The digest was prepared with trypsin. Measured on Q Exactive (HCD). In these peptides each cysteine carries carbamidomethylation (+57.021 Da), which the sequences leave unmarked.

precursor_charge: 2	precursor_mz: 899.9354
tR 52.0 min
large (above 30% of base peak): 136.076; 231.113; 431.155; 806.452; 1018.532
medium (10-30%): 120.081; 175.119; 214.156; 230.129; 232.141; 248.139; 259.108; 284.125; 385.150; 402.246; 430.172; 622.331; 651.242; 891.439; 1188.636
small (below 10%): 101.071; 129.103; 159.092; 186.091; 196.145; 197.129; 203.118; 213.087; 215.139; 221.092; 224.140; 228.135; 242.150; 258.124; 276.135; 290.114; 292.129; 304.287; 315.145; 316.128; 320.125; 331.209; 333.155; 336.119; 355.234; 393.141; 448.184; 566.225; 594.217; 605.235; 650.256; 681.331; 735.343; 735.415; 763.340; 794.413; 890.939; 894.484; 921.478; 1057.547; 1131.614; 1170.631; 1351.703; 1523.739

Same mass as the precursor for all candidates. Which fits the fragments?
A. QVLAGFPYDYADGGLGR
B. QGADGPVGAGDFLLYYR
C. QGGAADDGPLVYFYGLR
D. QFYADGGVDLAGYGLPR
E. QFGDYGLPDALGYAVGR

Option E.

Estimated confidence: 90%
Identified fragments: 101.071 [a1]; 120.081 [F immonium]; 136.076 [Y immonium]; 175.119 [y1]; 213.087 [internal-PD]; 221.092 [internal-YG]; 228.135 [internal-AVG]; 232.141 [y2]; 242.150 [internal-ALG]; 248.139 [a2]; 258.124 [b2-H2O]; 259.108 [b2-NH3]; 276.135 [b2]; 284.125 [internal-PDA]; 292.129 [internal-GYA]; 315.145 [b3-H2O]; 316.128 [b3-NH3]; 320.125 [internal-FGD]; 331.209 [y3]; 333.155 [b3]; 336.119 [internal-GDY]; 393.141 [internal-GDYG]; 402.246 [y4]; 430.172 [b4-H2O]; 431.155 [b4-NH3]; 448.184 [b4]; 594.217 [b5-NH3]; 622.331 [y6]; 650.256 [b6-H2O]; 651.242 [b6-NH3]; 735.415 [y7]; 763.340 [b7-H2O]; 806.452 [y8]; 890.939 [precursor-H2O^2]; 891.439 [precursor-H2O^2+i]; 921.478 [y9]; 1018.532 [y10]; 1131.614 [y11]; 1170.631 [y12-H2O]; 1188.636 [y12]; 1351.703 [y13]; 1523.739 [y15]